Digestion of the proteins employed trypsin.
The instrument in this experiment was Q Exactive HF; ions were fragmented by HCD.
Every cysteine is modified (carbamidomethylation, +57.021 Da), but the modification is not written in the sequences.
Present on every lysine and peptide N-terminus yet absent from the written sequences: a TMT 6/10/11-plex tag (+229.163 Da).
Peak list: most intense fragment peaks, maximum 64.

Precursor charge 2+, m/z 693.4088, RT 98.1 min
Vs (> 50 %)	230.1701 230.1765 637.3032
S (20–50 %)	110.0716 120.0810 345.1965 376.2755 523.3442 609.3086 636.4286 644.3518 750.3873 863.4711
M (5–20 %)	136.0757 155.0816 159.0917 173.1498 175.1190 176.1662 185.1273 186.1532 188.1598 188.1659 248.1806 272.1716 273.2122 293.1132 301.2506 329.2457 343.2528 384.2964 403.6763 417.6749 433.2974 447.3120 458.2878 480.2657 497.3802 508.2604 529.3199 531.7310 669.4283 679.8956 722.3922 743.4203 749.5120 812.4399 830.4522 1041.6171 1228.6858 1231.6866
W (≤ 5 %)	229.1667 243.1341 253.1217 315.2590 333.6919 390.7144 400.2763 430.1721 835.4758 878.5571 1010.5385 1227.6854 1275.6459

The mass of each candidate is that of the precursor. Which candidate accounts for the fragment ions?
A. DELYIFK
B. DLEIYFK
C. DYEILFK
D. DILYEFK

C, sequence DYEILFK. Looking at matched b and y ions, we get 8 for A, 7 for B, 12 for C and 7 for D.

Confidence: secure, 99%
Peak labels:
120.08 immonium F
136.08 immonium Y
230.17 cleaved tag
243.13 internal EI
293.11 internal YE
345.20 b1+
376.28 y1+
480.27 a2+
508.26 b2+
523.34 y2+
609.31 a3+
636.43 y3+
637.30 b3+
722.39 a4+
749.51 y4+
750.39 b4+
835.48 a5+
863.47 b5+
878.56 y5+
1010.54 b6+
1041.62 y6+